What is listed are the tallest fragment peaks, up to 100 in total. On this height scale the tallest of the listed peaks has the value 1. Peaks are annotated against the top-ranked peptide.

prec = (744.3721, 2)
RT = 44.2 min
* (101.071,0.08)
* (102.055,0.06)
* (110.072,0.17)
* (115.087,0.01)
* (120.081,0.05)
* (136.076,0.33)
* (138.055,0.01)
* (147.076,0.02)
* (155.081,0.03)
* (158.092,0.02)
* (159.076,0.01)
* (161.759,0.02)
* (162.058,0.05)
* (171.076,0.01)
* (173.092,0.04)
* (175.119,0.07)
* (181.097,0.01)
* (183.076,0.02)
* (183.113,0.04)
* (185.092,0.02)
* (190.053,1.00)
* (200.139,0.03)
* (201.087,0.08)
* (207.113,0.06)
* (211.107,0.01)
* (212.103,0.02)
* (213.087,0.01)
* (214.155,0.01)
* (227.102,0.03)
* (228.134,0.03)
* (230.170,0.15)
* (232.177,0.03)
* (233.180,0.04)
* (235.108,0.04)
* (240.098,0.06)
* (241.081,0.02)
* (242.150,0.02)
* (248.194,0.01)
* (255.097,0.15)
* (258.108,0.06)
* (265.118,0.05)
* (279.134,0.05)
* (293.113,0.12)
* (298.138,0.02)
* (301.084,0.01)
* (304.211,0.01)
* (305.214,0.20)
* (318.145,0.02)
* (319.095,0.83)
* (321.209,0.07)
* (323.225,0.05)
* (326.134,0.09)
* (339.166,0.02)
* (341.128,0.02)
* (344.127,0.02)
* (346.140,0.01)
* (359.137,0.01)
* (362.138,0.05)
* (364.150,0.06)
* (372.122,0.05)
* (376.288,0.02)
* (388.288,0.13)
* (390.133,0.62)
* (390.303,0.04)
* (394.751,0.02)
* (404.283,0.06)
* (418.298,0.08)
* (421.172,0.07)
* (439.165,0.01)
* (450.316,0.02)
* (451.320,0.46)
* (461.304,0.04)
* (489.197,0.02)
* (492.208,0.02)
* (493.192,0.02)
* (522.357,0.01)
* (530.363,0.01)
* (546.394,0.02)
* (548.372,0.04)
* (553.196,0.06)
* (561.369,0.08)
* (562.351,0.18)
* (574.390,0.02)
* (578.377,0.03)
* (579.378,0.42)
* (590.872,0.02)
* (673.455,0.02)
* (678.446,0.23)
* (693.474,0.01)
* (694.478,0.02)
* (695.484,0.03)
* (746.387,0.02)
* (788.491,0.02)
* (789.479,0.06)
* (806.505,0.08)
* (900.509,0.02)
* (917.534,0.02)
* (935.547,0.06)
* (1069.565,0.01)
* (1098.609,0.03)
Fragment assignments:
ion	m/z
y1	451.32
y2	579.38
y3	678.45
y4	806.51
y5	935.55
y6	1098.61
b1	190.05
b2	319.10
b3	390.13
b4	553.20
y2-H2O	561.37
y2-NH3	562.35
y4-H2O	788.49
y4-NH3	789.48
y5-H2O	917.53
b2-CH4SO	255.10
b2-H2O	301.08
b3-CH4SO	326.13
b3-H2O	372.12
b4-CH4SO	489.20
a1	162.06
a3	362.14
EA-CO internal	173.09
EA-H2O internal	183.08
QV-CO internal	200.14
EA internal	201.09
AY-CO internal	207.11
QV internal	228.13
AY internal	235.11
EQ-H2O internal	240.10
EQ internal	258.11
YE-CO internal	265.12
YE internal	293.11
EAY-H2O internal	346.14
EAY internal	364.15
YEQ internal	421.17
AYEQ internal	492.21
EAYE internal	493.19
imm Q	101.07
imm E	102.06
imm Y	136.08
intact tag	305.21
Top candidate: (ac)-M(ox)EAYEQVQK(tmtpro)
Estimated confidence: confident
Chemical formula: C58[13C]7H103N13[15N]2O22S; Theoretical neutral mass: 1486.7298 Da; Intensity explained: 76%; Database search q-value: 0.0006; Protein: Protein FAM32A (FAM32A, Q9Y421); Organism: Homo sapiens; Measured neutral mass: 1486.730 Da; Residues the ladder does not order: none

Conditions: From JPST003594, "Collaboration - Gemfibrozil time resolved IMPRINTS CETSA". Source species: Homo sapiens. Digestion enzyme: trypsin. Instrument = Q Exactive; fragmentation = HCD.